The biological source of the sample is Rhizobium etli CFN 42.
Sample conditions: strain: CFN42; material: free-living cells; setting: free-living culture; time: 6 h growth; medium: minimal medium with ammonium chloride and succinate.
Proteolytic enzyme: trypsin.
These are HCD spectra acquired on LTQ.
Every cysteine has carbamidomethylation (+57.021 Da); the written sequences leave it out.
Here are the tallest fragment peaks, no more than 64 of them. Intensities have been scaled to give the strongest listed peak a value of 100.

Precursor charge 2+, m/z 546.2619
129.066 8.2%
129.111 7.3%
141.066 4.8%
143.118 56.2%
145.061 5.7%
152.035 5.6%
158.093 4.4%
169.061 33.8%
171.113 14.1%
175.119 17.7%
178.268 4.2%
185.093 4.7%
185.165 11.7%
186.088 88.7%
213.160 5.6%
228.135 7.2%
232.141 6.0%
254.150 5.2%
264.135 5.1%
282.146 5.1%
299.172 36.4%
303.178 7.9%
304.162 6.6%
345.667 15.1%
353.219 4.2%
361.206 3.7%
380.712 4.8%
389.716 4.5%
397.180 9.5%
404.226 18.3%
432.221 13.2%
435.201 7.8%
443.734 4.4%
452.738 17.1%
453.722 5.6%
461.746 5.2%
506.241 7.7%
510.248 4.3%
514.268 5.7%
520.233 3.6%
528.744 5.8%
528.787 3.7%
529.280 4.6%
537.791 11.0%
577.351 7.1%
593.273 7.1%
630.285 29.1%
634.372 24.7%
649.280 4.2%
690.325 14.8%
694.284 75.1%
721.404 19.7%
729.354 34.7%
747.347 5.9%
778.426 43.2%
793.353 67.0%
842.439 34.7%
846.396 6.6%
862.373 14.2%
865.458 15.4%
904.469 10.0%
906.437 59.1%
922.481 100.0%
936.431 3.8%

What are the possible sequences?
1) GQLVM[+15.9949]DQER (very high)

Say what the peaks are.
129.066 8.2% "unknown"
129.111 7.3% "unknown"
141.066 4.8% "unknown"
143.118 56.2% "unknown"
145.061 5.7% "unknown"
152.035 5.6% "unknown"
158.093 4.4% "a2"
169.061 33.8% "b2-NH3"
171.113 14.1% "unknown"
175.119 17.7% "y1"
178.268 4.2% "unknown"
185.093 4.7% "unknown"
185.165 11.7% "unknown"
186.088 88.7% "b2"
213.160 5.6% "unknown"
228.135 7.2% "unknown"
232.141 6.0% "unknown"
254.150 5.2% "unknown"
264.135 5.1% "unknown"
282.146 5.1% "b3-NH3"
299.172 36.4% "b3"
303.178 7.9% "unknown"
304.162 6.6% "y2"
345.667 15.1% "unknown"
353.219 4.2% "unknown"
361.206 3.7% "unknown"
380.712 4.8% "unknown"
389.716 4.5% "unknown"
397.180 9.5% "y6++"
404.226 18.3% "unknown"
432.221 13.2% "y3"
435.201 7.8% "unknown"
443.734 4.4% "unknown"
452.738 17.1% "unknown"
453.722 5.6% "y7++"
461.746 5.2% "unknown"
506.241 7.7% "unknown"
510.248 4.3% "unknown"
514.268 5.7% "unknown"
520.233 3.6% "unknown"
528.744 5.8% "unknown"
528.787 3.7% "unknown"
529.280 4.6% "unknown"
537.791 11.0% "unknown"
577.351 7.1% "unknown"
593.273 7.1% "unknown"
630.285 29.1% "y5-CH4SO"
634.372 24.7% "unknown"
649.280 4.2% "unknown"
690.325 14.8% "unknown"
694.284 75.1% "y5"
721.404 19.7% "unknown"
729.354 34.7% "y6-CH4SO"
747.347 5.9% "unknown"
778.426 43.2% "unknown"
793.353 67.0% "y6"
842.439 34.7% "y7-CH4SO"
846.396 6.6% "unknown"
862.373 14.2% "unknown"
865.458 15.4% "unknown"
904.469 10.0% "unknown"
906.437 59.1% "y7"
922.481 100.0% "unknown"
936.431 3.8% "unknown"

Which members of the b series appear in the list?
b2 and b3.

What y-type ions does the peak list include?
y1, y2, y3, y5, y6 and y7.

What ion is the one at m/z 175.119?
The peak at m/z 175.119 is assigned to y1, which represents the last residue (R), charge 1+.